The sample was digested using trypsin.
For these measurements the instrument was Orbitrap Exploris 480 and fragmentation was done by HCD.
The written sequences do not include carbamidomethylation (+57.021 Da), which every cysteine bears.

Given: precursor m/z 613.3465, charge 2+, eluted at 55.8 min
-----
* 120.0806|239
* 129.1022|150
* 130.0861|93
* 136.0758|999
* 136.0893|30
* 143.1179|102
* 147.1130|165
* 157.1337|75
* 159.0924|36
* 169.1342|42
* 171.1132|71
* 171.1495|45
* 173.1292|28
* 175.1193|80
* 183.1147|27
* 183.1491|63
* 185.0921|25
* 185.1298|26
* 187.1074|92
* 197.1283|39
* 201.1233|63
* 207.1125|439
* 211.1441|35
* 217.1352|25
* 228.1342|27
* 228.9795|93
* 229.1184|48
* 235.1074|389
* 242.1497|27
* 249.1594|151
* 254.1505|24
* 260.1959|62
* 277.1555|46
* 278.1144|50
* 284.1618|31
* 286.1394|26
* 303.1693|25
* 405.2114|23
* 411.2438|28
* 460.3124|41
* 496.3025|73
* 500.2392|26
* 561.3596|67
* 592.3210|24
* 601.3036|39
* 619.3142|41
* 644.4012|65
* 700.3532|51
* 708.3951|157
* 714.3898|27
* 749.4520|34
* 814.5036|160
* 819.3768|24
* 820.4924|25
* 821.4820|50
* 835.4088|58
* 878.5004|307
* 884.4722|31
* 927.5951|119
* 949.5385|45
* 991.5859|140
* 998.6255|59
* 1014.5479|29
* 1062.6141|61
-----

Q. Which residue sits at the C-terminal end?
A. Lysine [K].

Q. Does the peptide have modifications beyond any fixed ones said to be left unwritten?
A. Yes, specifically oxidation on M6.

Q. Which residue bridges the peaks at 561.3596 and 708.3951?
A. A gap of 147.0355 fits methionine (M) with oxidation, residue mass 147.0354.

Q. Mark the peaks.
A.
129.1022  y1-H2O
130.0861  y1-NH3
136.0758  Y immonium
143.1179  LG-CO internal
147.1130  y1
157.1337  AL-CO internal
171.1132  LG internal
173.1292  SL-CO internal
185.1298  AL internal
201.1233  SL internal
207.1125  a2
235.1074  b2
242.1497  ALG internal
260.1959  y2
405.2114  b4
411.2438  y7^2
460.3124  y4
561.3596  y5
644.4012  y6-CH4SO
708.3951  y6
814.5036  y8-CH4SO
821.4820  y7
835.4088  b8-H2O
878.5004  y8
991.5859  y9
998.6255  y10-CH4SO
1062.6141  y10

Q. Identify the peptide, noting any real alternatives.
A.
1. YALGIM(ox)TSLLK (confidence 0.99)

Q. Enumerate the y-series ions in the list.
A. y1, y2, y4, y5, y6, y7, y8, y9 and y10.